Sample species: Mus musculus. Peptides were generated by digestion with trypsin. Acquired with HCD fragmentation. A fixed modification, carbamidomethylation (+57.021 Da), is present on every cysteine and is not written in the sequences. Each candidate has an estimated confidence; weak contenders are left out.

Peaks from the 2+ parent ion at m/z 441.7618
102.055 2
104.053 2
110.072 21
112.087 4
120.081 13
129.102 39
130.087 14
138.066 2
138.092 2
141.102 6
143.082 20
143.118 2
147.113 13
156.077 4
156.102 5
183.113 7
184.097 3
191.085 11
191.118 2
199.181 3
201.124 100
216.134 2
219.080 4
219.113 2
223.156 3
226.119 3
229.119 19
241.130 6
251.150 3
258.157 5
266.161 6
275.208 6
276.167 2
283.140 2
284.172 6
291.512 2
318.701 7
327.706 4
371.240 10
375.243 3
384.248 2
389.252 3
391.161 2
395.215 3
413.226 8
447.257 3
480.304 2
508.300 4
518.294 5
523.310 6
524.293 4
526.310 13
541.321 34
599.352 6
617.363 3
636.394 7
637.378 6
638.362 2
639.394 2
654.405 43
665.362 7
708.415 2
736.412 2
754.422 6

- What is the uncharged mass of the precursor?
  881.509 Da, obtained as 2 × (m/z − 1.00728).

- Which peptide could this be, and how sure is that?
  {"DLLTRHK": "secure"}

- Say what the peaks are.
  110.072 [immonium H], 112.087 [immonium R-17], 129.102 [y1-18], 130.087 [y1-17], 147.113 [y1], 201.124 [a2], 229.119 [b2], 258.157 [internal-TR], 266.161 [y2-18], 284.172 [y2], 318.701 [y5-18^2], 327.706 [y5^2], 371.240 [internal-LTR], 375.243 [y6-18^2], 384.248 [y6^2], 395.215 [internal-TRH], 508.300 [internal-LTRH], 523.310 [y4-18], 524.293 [y4-17], 541.321 [y4], 599.352 [b5], 636.394 [y5-18], 637.378 [y5-17], 654.405 [y5], 708.415 [a6], 736.412 [b6]

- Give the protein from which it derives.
  Calcium-binding protein 39-like (Cab39l, Q9DB16), residues 189 to 195 (other genes whose proteins hold it: 1).